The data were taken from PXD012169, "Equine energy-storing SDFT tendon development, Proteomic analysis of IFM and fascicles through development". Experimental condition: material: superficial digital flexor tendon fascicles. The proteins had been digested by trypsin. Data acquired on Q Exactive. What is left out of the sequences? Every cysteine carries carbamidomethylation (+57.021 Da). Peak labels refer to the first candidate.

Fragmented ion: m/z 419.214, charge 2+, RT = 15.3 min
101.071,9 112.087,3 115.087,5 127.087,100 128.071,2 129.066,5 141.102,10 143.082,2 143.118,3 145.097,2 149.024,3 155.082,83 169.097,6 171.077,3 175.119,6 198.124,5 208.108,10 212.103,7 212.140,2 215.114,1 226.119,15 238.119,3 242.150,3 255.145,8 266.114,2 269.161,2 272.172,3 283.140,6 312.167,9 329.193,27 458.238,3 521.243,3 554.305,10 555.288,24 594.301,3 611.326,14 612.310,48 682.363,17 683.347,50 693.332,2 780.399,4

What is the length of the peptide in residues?
It contains 9 residues.

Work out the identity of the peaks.
y1 +R (175.119), y4 +PGE (458.238), y5 +P (555.288), y6 +G (612.310), y7 +A (683.347), y8 +P (780.399), b2 +GP (155.082), b3 +A (226.119), b4 +G (283.140), y6-H2O (594.301), b3-H2O (208.108), a2 (127.087), a3 (198.124), a4 (255.145), internal AG-CO (101.071), internal AG (129.066), internal PA-CO (141.102), internal PA (169.097), Imm-R-NH3 (112.087)

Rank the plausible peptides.
* GPAGPPGER, probability 99%

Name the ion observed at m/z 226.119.
Identity of m/z 226.119: b3 - the first 3 residues (GPA), charge 1+.

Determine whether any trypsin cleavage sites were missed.
There are none.